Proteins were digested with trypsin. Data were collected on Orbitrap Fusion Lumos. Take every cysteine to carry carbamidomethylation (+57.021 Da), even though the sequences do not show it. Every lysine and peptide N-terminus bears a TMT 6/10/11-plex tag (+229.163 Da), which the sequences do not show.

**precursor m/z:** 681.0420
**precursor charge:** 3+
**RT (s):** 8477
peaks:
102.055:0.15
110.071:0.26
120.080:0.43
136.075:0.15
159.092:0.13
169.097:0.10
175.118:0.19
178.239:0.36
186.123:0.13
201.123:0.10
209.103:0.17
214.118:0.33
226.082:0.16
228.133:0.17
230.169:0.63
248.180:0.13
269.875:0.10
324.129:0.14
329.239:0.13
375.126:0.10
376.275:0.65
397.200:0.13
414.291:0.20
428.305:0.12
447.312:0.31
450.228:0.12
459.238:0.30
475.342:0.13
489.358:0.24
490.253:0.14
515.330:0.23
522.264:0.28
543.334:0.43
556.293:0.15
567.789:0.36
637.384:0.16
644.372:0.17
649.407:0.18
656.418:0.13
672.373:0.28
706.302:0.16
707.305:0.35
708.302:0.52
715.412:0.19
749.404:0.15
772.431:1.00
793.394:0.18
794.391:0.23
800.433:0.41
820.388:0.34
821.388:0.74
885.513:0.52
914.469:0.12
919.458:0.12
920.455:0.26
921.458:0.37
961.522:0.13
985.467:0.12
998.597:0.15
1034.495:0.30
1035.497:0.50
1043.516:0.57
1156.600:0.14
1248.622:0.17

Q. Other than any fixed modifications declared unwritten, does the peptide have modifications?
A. None.

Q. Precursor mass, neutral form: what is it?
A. With 1.00728 as the proton mass, (m/z − 1.00728) × 3 = 2040.104 Da.

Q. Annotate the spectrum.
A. 175.118 (y1), 515.330 (y5), 644.372 (y6), 715.412 (y7), 772.431 (y8), 885.513 (y9), 998.597 (y10), 414.291 (b2), 543.334 (b3), 672.373 (b4), 800.433 (b5), 914.469 (b6), 1043.516 (b7), 1156.600 (b8), 228.133 (internal LGG), 102.055 (immonium E), 230.169 (cleaved tag)

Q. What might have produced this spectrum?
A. ALEEQNELLGAELGGLR
Certainty: 99%

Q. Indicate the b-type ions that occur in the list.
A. b2, b3, b4, b5, b6, b7 and b8.

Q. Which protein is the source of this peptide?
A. IF rod domain-containing protein (NES, A0ABI7WPZ5), residues 28 to 44.